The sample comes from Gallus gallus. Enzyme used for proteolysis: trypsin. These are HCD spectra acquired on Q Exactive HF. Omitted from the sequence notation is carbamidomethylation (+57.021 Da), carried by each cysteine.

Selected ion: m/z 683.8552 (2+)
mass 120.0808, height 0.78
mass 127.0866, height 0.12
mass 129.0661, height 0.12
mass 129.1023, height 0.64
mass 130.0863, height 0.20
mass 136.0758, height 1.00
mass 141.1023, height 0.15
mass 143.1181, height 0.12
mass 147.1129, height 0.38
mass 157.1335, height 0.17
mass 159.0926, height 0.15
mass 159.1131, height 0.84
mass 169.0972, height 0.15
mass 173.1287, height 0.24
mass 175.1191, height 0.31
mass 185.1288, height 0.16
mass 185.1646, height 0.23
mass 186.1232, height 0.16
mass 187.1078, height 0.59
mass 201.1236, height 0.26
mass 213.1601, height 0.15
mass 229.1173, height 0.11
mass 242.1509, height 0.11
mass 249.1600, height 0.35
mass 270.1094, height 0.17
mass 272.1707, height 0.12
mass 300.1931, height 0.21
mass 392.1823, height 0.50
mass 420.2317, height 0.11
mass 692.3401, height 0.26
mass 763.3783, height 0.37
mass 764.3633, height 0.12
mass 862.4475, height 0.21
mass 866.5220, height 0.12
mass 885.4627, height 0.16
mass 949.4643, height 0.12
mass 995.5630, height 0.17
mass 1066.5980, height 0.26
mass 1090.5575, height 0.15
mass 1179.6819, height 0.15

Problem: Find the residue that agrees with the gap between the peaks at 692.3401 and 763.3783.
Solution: The gap comes to 71.0382. The residue that fits is alanine (A), residue mass 71.0371.

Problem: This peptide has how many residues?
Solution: Number of residues: 12.

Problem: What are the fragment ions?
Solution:
y1	147.1129
y3	420.2317
y6	692.3401
y7	763.3783
y8	862.4475
y10	1090.5575
b3	392.1823
y1-H2O	129.1023
y1-NH3	130.0863
a2	249.1600
imm. Y	136.0758

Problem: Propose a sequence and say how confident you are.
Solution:
- LYDLVAGSQCLK (near certain, 99%)